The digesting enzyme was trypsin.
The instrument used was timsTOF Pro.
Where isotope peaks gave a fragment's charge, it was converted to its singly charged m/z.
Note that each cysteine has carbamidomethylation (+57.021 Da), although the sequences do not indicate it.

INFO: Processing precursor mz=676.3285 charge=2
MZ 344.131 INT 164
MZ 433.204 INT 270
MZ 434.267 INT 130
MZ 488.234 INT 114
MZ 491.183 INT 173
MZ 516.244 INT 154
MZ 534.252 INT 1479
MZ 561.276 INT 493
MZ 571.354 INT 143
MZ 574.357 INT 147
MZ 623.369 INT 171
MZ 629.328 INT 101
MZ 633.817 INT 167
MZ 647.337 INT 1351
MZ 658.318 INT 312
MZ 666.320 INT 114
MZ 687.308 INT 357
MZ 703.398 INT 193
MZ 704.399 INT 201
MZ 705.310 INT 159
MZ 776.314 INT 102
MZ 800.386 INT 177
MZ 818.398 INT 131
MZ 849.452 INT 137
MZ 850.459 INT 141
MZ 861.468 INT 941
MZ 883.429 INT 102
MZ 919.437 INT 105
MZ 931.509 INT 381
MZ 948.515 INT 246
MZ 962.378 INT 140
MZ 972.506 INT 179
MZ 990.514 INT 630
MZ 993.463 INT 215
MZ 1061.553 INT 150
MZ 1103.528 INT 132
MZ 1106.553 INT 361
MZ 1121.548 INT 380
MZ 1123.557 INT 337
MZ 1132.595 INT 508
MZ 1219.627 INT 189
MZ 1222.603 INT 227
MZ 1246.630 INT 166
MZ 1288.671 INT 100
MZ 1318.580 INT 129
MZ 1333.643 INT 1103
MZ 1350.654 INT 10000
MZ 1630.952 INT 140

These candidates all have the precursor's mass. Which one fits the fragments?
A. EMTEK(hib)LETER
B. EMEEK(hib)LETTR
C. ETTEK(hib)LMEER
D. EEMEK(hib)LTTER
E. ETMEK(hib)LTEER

Candidate E, ETMEK(hib)LTEER. Number of matched b and y ions: 8 for A, 1 for B, 5 for C, 1 for D and 12 for E.

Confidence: 0.90
Identified fragments:
433.204,y3+
534.252,y4+
647.337,y5+
861.468,y6+
990.514,y7+
1121.548,y8+
561.276,y8++
1222.603,y9+
491.183,b4+
705.310,b5+
818.398,b6+
919.437,b7+
516.244,y4-H2O+
629.328,y5-H2O+
972.506,y7-H2O+
1103.528,y8-H2O+
344.131,b3-H2O+
687.308,b5-H2O+
800.386,b6-H2O+